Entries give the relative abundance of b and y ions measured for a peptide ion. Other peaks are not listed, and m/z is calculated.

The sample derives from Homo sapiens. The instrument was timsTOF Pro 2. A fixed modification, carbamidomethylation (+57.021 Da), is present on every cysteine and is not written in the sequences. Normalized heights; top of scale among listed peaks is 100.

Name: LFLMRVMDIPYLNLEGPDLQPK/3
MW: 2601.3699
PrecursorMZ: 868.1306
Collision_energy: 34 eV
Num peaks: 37
244.166 16 y2
349.198 27 y6++
372.224 36 y3
374.244 31 b3
485.308 30 y4
498.772 44 y9++
503.764 35 b8++
505.284 24 b4
555.793 33 y10++
560.306 29 b9++
608.833 55 b10++
612.335 33 y11++
690.364 24 b11++
697.388 28 y6
742.393 33 y13++
746.906 45 b12++
754.409 100 y7
798.935 21 y14++
803.928 19 b13++
856.449 29 y15++
860.470 29 b14++
883.452 75 y8
891.494 19 b7
924.991 27 b15++
953.502 24 b16++
996.536 21 y9
1006.521 23 b8
1110.579 24 y10
1115.074 27 y19++
1116.084 19 b19++
1119.605 31 b9
1180.113 10 b20++
1223.663 2 y11
1245.150 19 y21++
1379.721 12 b11
1492.805 2 b12
1606.848 20 b13

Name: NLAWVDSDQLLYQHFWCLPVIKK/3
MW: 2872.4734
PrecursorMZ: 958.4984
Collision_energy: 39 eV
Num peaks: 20
228.134 28 b2
299.171 50 b3
485.251 100 b4
584.319 40 b5
595.841 38 y9++
699.346 22 b6
728.400 34 y11++
786.378 39 b7
987.045 50 y15++
1044.559 53 y16++
1088.075 30 y17++
1145.541 48 b18++
1145.588 43 y18++
1194.068 4 b19++
1195.122 40 y19++
1255.632 25 b11
1288.162 63 y20++
1323.681 35 y21++
1327.734 17 y10
1418.695 26 b12

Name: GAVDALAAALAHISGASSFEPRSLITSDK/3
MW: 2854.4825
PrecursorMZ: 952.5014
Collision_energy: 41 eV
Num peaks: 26
450.219 75 y4
508.790 76 y9++
527.282 60 b6
598.320 83 b7
669.357 37 b8
740.394 50 b9
841.423 56 y16++
853.478 76 b10
924.515 28 b11
966.495 53 y18++
1002.013 60 y19++
1016.573 53 y9
1058.555 60 y20++
1090.558 95 b23++
1094.074 42 y21++
1129.592 100 y22++
1145.616 48 y10
1147.100 82 b24++
1165.111 52 y23++
1174.658 30 b13
1221.653 55 y24++
1257.172 69 y25++
1261.690 9 b14
1297.682 52 b27++
1314.685 56 y26++
1355.196 48 b28++

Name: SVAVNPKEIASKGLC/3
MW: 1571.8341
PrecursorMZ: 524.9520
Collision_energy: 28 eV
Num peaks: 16
258.145 49 b3
503.273 70 y9++
551.800 58 y10++
564.281 67 y5
608.821 100 y11++
635.318 25 y6
658.356 73 y12++
693.874 73 y13++
743.408 7 y14++
748.402 51 y7
825.446 27 b8
877.445 52 y8
1005.540 67 y9
1102.593 49 y10
1216.635 29 y11
1281.716 5 b13

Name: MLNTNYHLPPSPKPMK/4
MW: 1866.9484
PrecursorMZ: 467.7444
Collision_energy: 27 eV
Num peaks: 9
375.206 65 y3
441.249 38 y8++
542.766 89 b9++
600.354 50 y5
647.852 58 y11++
755.398 98 y13++
784.439 100 y7
881.491 79 y8
994.575 51 y9

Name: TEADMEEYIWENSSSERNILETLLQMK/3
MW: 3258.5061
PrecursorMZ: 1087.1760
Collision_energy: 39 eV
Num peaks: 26
231.098 76 b2
302.135 53 b3
417.162 64 b4
548.202 32 b5
677.245 25 b6
733.428 53 y6
787.932 56 y13++
806.287 61 b7
831.448 41 y14++
874.964 32 y15++
969.351 67 b8
975.554 64 y8
996.507 54 y17++
1082.435 35 b9
1089.547 60 y18++
1142.987 30 b19++
1146.089 56 y19++
1202.681 45 y10
1227.620 49 y20++
1292.142 100 y21++
1356.663 73 y22++
1371.116 13 b23++
1397.557 42 b11
1422.183 74 y23++
1479.697 35 y24++
1515.215 39 y25++

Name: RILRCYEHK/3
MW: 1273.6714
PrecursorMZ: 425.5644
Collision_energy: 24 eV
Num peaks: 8
431.739 100 b6++
496.261 96 b7++
539.378 69 b4
564.790 96 b8++
576.278 77 y4
862.472 57 b6
991.514 69 b7
1005.493 54 y7

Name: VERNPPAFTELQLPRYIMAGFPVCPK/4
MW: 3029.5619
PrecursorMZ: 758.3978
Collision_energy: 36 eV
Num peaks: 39
298.661 57 b5++
300.662 54 y5++
374.197 38 y6++
382.706 35 b7++
404.196 48 y3
456.240 38 b8++
499.262 39 b4
503.265 24 y4
506.764 54 b9++
571.285 38 b10++
596.315 19 b5
600.317 51 y5
627.828 42 b11++
747.386 45 y6
748.399 51 b13++
764.405 36 b7
768.397 100 y13++
804.407 56 y7
824.939 51 y14++
874.976 41 b15++
875.444 27 y8
888.968 40 y15++
911.473 29 b8
945.510 41 y16++
956.507 46 b16++
1006.485 28 y9
1010.031 22 y17++
1012.521 19 b9
1013.049 93 b17++
1060.555 36 y18++
1078.570 45 b18++
1114.088 34 b19++
1134.089 32 y19++
1141.564 17 b10
1142.599 53 b20++
1169.608 23 y20++
1216.133 27 b21++
1254.648 3 b11
1495.790 14 b13

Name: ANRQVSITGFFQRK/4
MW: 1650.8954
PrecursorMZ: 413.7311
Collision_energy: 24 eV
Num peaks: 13
391.719 79 y6++
431.272 83 y3
442.243 71 y7++
470.247 100 b4
542.301 94 y9++
569.315 48 b5
578.341 71 y4
591.835 66 y10++
656.347 56 b6
725.409 41 y5
782.431 39 y6
883.478 50 y7
1182.663 6 y10